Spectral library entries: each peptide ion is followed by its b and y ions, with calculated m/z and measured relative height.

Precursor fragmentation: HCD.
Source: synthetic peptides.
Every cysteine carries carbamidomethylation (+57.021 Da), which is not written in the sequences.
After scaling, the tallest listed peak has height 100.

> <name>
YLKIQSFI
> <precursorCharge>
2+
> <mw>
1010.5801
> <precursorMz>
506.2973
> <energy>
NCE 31
mass/charge       Abund         ion
    132.102         100          y1
    735.440          97          y6
    733.424          76          b6
    279.170          46          y2
    277.155          30          b2
    518.334          30          b4
    848.524          29          y7
    880.493          29          b7
    646.392          17          b5
    405.250          10          b3
    367.216           6        b6++
    494.261           5          y4

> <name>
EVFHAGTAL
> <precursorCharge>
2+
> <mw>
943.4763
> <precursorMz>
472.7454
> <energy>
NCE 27
mass/charge       Abund         ion
    132.102         100          y1
    203.139          36          y2
    716.373          31          y7
    813.389          31          b8
    742.352          22          b7
    584.283           9          b5
    229.118           8          b2
    513.246           7          b4
    641.304           6          b6
    569.304           4          y6
    815.441           3          y8

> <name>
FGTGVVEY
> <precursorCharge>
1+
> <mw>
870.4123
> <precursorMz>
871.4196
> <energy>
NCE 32
mass/charge       Abund         ion
    462.235         100          b5
    363.166          67          b4
    306.145          28          b3
    561.303          21          b6
    205.097          18          b2
    311.124          13          y2
    410.192          13          y3
    690.346           9          b7
    182.081           8          y1
    509.261           2          y4

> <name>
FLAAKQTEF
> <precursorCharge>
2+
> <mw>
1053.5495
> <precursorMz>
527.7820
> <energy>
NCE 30
mass/charge       Abund         ion
    794.404         100          y7
    261.160          68          b2
    166.086          45          y1
    723.367          20          y6
    652.330          16          y5
    332.197          14          b3
    889.478          13          b8
    907.488          10          y8
    524.235           7          y4
    760.435           6          b7
    454.248           5        y8++
    659.388           5          b6
    403.234           3          b4
    445.243           3        b8++
    295.129           2          y2
    380.721           2        b7++
    396.177           1          y3
    531.329           1          b5